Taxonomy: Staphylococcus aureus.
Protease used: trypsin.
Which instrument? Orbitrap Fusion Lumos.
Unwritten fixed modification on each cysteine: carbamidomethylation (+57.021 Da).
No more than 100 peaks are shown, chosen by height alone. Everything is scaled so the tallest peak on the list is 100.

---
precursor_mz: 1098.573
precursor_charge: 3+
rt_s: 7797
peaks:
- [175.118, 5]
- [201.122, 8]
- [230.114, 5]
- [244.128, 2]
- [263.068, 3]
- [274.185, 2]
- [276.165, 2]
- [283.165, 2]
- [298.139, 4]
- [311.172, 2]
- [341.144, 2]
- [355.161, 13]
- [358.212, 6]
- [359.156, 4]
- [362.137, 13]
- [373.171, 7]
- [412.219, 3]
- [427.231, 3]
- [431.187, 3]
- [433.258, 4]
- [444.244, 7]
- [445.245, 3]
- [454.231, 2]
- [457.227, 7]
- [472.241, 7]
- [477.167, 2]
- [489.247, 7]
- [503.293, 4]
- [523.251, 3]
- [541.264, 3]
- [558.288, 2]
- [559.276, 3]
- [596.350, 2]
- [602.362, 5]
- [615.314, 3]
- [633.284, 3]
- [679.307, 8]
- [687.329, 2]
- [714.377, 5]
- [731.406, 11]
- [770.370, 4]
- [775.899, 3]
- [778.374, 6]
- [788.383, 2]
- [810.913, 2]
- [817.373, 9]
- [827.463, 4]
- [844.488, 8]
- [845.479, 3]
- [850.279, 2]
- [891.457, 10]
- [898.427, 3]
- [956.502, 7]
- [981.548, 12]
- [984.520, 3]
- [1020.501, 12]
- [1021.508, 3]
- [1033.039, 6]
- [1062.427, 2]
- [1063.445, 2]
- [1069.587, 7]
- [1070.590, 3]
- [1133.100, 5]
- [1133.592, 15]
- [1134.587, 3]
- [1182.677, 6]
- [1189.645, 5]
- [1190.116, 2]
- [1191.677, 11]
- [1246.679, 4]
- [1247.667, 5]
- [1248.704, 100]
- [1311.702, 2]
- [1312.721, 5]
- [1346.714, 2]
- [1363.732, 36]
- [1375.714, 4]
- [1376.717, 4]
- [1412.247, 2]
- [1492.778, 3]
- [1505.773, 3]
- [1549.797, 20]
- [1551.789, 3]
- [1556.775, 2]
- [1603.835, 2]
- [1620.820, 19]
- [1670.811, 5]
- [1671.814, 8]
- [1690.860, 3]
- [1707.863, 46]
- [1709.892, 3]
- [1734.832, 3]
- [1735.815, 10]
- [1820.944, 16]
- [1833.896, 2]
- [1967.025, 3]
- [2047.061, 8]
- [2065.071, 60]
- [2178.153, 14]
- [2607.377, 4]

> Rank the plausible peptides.
  DLSGVSQTQISLPFISAGEN[Deamidated]GPLHLEVNLTR (prob. 0.99)

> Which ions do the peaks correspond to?
175.12 is y1, 201.12 is a2, 230.11 is QT internal, 244.13 is SGV internal, 276.17 is y2, 298.14 is b3-18, 355.16 is b4-18, 358.21 is LPF internal, 373.17 is b4, 444.24 is a5, 445.25 is SLPF internal, 454.23 is b5-18, 472.24 is b5, 503.29 is y4, 541.26 is b6-18, 559.28 is b6, 596.35 is y10^2, 602.36 is y5, 687.33 is b7, 714.38 is y6-17, 731.41 is y6, 770.37 is b8-18, 788.38 is b8, 810.91 is y15^2, 827.46 is y7-17, 844.49 is y7, 898.43 is b9-18, 981.55 is y8, 984.52 is y18^2, 1033.04 is y19^2, 1133.10 is y21^2, 1189.65 is y22^2, 1191.68 is y10, 1248.70 is y11, 1346.71 is y12-17, 1363.73 is y12, 1492.78 is y13, 1549.80 is y14, 1551.79 is b30-17^2, 1620.82 is y15, 1690.86 is y16-17, 1707.86 is y16, 1820.94 is y17, 2047.06 is y19-18, 2065.07 is y19, 2178.15 is y20, 2607.38 is y24